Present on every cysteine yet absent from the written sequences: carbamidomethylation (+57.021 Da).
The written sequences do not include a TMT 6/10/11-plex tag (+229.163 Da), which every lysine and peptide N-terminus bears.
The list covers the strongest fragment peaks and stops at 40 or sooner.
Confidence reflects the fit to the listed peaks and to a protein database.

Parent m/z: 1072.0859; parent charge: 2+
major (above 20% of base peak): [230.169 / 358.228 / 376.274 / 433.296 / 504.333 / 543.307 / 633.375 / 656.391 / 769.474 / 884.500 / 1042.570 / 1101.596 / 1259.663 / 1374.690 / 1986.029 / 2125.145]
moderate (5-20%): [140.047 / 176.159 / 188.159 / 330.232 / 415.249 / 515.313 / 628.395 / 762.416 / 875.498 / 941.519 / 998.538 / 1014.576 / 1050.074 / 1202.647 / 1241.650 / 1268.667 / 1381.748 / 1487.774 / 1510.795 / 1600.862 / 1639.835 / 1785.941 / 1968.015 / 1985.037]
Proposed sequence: QGQLLDGTPELEEAGK (prob. 99%)
Modifications: only the fixed ones; Chemical formula: C87[13C]8H157N21[15N]2O32; Explained intensity: 87%; Source protein: Fascin (NEMVEDRAFT_v1g182068, A7RUD3); Stretches of unproven order: P9-E10
Matched peaks: y1 at 376.27 | y2 at 433.30 | y3 at 504.33 | y4 at 633.38 | y5 at 762.42 | y6 at 875.50 | y8 at 1101.60 | y9 at 1202.65 | y10 at 1259.66 | y11 at 1374.69 | y12 at 1487.77 | y13 at 1600.86 | y15 at 1785.94 | b1 at 358.23 | b2 at 415.25 | b3 at 543.31 | b4 at 656.39 | b5 at 769.47 | b6 at 884.50 | b7 at 941.52 | b8 at 1042.57 | b10 at 1268.67 | b11 at 1381.75 | b12 at 1510.80 | b13 at 1639.84 | y10-18 at 1241.65 | a1 at 330.23 | a3 at 515.31 | a4 at 628.40 | a8 at 1014.58 | intact tag at 230.17

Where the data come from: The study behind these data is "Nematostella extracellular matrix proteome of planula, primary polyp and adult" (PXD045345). The sample originates from Nematostella vectensis. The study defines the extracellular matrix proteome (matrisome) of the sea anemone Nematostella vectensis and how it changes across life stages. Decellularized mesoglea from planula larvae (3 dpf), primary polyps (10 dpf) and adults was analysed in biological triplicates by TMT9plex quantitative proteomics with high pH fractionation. The sample: material: decellularized mesoglea (extracellular matrix). The protein sample was treated with trypsin for digestion. The instrument was Q Exactive.